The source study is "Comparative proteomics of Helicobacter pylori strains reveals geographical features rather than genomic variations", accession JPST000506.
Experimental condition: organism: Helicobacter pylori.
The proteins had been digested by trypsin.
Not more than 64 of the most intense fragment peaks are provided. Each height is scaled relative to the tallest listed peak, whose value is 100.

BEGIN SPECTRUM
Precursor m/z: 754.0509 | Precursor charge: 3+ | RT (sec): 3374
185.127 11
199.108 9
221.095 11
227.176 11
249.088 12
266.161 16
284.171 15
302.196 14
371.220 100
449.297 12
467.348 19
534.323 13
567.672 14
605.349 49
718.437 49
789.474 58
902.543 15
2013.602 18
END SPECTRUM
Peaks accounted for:
int(AL): 185.127
a2: 221.095
b2: 249.088
y2-H2O: 266.161
y2: 284.171
y4: 534.323
y5: 605.349
y6: 718.437
y7: 789.474
y8: 902.543
Match: M[+15.9949]TDQLHETLDSALALALHHK
Conf.: possible
Also possible: M[+15.9949]TDQLHETLDSAIALALHHK - possible
Leucine and isoleucine cannot be told apart here.
Neutral mass: 2259.131 Da